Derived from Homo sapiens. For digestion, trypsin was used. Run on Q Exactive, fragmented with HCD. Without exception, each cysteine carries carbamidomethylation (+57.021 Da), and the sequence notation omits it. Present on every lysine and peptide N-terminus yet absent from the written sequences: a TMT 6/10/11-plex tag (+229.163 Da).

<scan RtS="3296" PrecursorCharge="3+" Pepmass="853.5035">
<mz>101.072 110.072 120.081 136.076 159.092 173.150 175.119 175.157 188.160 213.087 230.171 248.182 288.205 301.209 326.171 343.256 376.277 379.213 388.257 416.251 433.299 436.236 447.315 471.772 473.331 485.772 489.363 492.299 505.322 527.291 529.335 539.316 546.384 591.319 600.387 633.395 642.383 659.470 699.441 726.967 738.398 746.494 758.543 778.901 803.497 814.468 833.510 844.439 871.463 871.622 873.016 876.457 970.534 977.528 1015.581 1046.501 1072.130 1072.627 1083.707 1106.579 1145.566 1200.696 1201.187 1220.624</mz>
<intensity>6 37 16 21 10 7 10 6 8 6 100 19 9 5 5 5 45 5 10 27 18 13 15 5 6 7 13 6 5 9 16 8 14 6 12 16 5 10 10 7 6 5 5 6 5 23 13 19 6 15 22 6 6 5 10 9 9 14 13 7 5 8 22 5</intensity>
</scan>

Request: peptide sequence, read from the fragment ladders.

The precursor ion at m/z 853.5035 carries charge 3+, so its neutral mass is 2557.489 Da.

In the y series, reading runs from the C-terminus and begins at water plus a proton (19.018):
y1 376.277: +357.259 = K(+229.16)
y2 433.299: +57.022 = G
y3 546.384: +113.085 = L/I
y4 659.470: +113.086 = L/I
y5 758.543: +99.073 = V
y6 871.622: +113.079 = L/I
y8 1083.707: +212.085 = a gap consistent with D + P
From the last y ion to the whole peptide (MH+): 1474.79 = a stretch that the mass alone does not identify

Reading from the N-terminal end, the b series starts at a proton (1.007):
b1 416.251: +415.244 = W with the terminal +229.16
b2 529.335: +113.084 = L/I
b4 699.441: +170.106 = a gap consistent with A + V, or G + L/I
b5 814.468: +115.027 = D
b6 977.528: +163.060 = Y
b7 1106.579: +129.051 = E
b8 1220.624: +114.045 = N

From b 1220.624, y 1083.707 and the neutral mass: 255.17 = a gap consistent with R + V

Partial sequence: WL[170.106 Da]DYEN[255.17 Da][212.085 Da]LVLLGK. Any L could be I.

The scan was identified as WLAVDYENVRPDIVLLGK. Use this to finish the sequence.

- AV: calculated 170.106, observed 170.106
- VR: calculated 255.170, observed 255.17
- PD: calculated 212.080, observed 212.085
The peptide's calculated mass is 2557.467 Da.

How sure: high
Peak annotations: 136.076 is immonium Y, 159.092 is immonium W, 213.087 is internal-PD, 230.171 is intact tag, 326.171 is internal-PDI, 376.277 is y1, 388.257 is a1, 416.251 is b1, 433.299 is y2, 529.335 is b2, 546.384 is y3, 659.470 is y4, 699.441 is b4, 726.967 is y11(2+), 738.398 is b10(2+), 758.543 is y5, 814.468 is b5, 844.439 is b12(2+), 871.622 is y6, 873.016 is y13(2+), 977.528 is b6, 1015.581 is y16(2+), 1072.130 is y17(2+), 1072.627 is y17(2+) iso1, 1083.707 is y8, 1106.579 is b7, 1220.624 is b8